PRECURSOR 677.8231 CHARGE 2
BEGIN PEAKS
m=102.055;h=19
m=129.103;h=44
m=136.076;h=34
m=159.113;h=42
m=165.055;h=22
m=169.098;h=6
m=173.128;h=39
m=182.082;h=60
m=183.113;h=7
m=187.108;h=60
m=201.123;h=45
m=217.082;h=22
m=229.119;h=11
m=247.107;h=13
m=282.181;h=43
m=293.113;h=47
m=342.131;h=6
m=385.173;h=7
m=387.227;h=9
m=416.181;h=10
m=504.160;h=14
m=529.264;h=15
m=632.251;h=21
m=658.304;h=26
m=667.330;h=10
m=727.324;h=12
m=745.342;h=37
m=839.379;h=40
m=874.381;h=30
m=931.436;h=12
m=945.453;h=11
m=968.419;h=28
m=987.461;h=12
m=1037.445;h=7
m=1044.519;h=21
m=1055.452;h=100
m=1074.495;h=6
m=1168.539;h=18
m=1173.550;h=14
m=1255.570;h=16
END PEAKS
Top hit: VSISEGDDKIEY, 0.99
Modifications: none | Molecular formula: C58H91N13O24 | Monoisotopic mass: 1353.6300 Da | Intensity explained: 70% | Backbone bonds with an ion: 9 of 11 | From protein: rRNA 2'-O-methyltransferase fibrillarin (FBL, P22087) | Taxon: Homo sapiens | Neutral mass: 1353.632 Da | Residues the ladder does not order: G6-D7, D8-K9
Ions assigned:
BEGIN PEAKS
m=102.055;h=19 imm E
m=129.103;h=44 ?
m=136.076;h=34 imm Y
m=159.113;h=42 a2
m=165.055;h=22 ?
m=169.098;h=6 b2-18
m=173.128;h=39 internal SI-28
m=182.082;h=60 y1
m=183.113;h=7 internal SI-18
m=187.108;h=60 b2
m=201.123;h=45 internal SI
m=217.082;h=22 internal SE
m=229.119;h=11 ?
m=247.107;h=13 ?
m=282.181;h=43 b3-18
m=293.113;h=47 y2-18
m=342.131;h=6 ?
m=385.173;h=7 ?
m=387.227;h=9 b4
m=416.181;h=10 internal GDDK
m=504.160;h=14 ?
m=529.264;h=15 ?
m=632.251;h=21 ?
m=658.304;h=26 ?
m=667.330;h=10 y5
m=727.324;h=12 ?
m=745.342;h=37 ?
m=839.379;h=40 y7
m=874.381;h=30 ?
m=931.436;h=12 b9
m=945.453;h=11 ?
m=968.419;h=28 y8
m=987.461;h=12 ?
m=1037.445;h=7 y9-18
m=1044.519;h=21 b10
m=1055.452;h=100 y9
m=1074.495;h=6 ?
m=1168.539;h=18 y10
m=1173.550;h=14 ?
m=1255.570;h=16 y11
END PEAKS

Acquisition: The specimen is from Homo sapiens. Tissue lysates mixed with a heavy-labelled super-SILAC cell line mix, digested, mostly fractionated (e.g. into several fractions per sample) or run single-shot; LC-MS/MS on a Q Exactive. The technique used to fragment the peptides was HCD.